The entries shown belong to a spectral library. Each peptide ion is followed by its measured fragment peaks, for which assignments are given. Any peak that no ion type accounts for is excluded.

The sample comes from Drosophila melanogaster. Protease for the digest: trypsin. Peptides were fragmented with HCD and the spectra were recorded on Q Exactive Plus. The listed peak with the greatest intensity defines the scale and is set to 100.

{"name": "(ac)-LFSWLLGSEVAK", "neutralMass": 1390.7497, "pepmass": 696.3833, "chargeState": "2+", "MZ": [120.081,128.107,129.102,130.086,147.113,159.092,218.150,246.123,274.118,275.175,285.160,303.170,317.219,372.192,390.202,446.261,533.293,548.287,558.270,576.281,590.315,671.357,689.367,703.399,816.483,1002.562,1089.594,1236.663], "intensity": [29,94,8,6,14,41,17,6,13,95,23,43,12,37,42,6,10,9,25,11,77,6,13,95,74,41,100,11], "annotation": ["imm F","a_1","y_1-H2O","y_1-NH3","y_1","imm W","y_2","SW-CO internal","SW internal","a_2","b_2-H2O","b_2","y_3","b_3-H2O","b_3","y_4","y_5","a_4","b_4-H2O","b_4","y_6","b_5-H2O","b_5","y_7","y_8","y_9","y_10","y_11"]}
Posterior probability: 85%